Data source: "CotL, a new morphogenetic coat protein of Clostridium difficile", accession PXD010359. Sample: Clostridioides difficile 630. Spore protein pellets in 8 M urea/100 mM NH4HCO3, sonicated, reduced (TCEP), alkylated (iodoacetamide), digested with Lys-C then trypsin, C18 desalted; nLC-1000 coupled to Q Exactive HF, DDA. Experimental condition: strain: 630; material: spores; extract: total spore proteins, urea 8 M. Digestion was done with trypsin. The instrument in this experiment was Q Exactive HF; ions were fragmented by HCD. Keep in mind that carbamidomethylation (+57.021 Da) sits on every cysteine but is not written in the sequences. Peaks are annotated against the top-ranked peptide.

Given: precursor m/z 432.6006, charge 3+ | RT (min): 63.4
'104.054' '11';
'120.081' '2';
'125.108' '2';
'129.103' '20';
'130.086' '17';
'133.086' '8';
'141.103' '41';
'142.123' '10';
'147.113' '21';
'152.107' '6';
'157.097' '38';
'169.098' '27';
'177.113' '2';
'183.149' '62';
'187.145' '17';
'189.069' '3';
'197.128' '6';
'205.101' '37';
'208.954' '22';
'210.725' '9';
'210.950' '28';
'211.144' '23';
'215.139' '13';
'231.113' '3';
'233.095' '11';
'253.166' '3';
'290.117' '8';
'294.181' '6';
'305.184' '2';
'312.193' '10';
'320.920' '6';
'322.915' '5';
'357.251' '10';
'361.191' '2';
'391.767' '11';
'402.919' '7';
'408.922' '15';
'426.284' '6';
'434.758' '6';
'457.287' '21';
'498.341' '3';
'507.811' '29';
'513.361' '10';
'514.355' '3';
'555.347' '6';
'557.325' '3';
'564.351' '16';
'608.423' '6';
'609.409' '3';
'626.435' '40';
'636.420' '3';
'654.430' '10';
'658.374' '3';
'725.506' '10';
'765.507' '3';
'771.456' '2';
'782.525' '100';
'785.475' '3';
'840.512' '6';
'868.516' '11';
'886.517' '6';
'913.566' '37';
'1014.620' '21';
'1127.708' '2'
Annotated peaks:
104.054: imm. M
129.103: y1-H2O
130.086: y1-NH3
141.103: a2
147.113: y1
157.097: GV internal
169.098: b2
183.149: PL-CO internal
187.145: LT-CO internal
189.069: MG internal
197.128: LT-H2O internal
205.101: TM-CO internal
211.144: PL internal
215.139: LT internal
233.095: TM internal
290.117: TMG internal
294.181: PLT-H2O internal
312.193: PLT internal
357.251: y3
391.767: y7++
408.922: y11+++
426.284: GVLR internal
457.287: y8++
507.811: y9++
555.347: y10-H2O++
564.351: y10++
609.409: y5-NH3
626.435: y5
725.506: y6
765.507: y7-NH3
782.525: y7
913.566: y8
1014.620: y9
1127.708: y10
Best hit: APLTMGVLRPLK (prob. 0.99)
Chemical formula: C59H106N16O14S
Cleavages seen: 9 of 11
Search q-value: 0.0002
From protein: Glutamine--tRNA ligase (glnS, Q188C8)
Taxon: Clostridioides difficile
Order not fixed by the main ion series: L8-R9, P10-L11